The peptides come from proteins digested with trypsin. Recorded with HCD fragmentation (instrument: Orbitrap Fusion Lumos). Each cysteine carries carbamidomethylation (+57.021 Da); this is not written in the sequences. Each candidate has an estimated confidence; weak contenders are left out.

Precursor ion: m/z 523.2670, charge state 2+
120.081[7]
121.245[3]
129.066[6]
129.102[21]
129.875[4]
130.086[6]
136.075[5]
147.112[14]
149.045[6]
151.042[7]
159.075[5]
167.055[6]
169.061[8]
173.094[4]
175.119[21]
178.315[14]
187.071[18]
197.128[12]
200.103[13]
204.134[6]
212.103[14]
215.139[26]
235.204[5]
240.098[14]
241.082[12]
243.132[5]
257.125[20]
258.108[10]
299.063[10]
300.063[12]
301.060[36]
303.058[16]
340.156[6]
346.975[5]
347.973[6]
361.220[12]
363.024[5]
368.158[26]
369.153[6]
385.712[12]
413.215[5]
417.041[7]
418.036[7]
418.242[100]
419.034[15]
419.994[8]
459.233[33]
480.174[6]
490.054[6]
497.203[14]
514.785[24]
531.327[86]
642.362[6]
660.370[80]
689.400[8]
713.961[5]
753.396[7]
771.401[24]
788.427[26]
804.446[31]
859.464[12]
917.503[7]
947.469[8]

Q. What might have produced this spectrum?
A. {"EGAQELGSVR": "99%"}

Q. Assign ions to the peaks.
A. 418.242 is y4, 531.327 is y5, 660.370 is y6, 788.427 is y7, 215.139 is internal EL-CO, 368.158 is b4-H2O, 771.401 is y7-NH3, 175.119 is y1, 257.125 is internal GAQ, 187.071 is b2, 240.098 is b3-H2O, 497.203 is b5-H2O, 200.103 is internal AQ, 385.712 is y7-H2O 2+, 859.464 is y8, 361.220 is y3, 258.108 is b3, 169.061 is b2-H2O, 642.362 is y6-H2O, 129.066 is internal GA, 243.132 is internal EL, 159.075 is a2

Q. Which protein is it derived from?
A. Callose synthase 12 (CALS12, Q9ZT82), residues 1017 to 1026 (shared; other genes: 3).

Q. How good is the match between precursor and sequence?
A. From the calculated m/z, 523.2673, an error of -0.5 ppm follows.

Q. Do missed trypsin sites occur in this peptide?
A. No, none.

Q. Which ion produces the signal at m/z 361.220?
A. m/z 361.220, ion y3, the last 3 residues (SVR), charge 1+.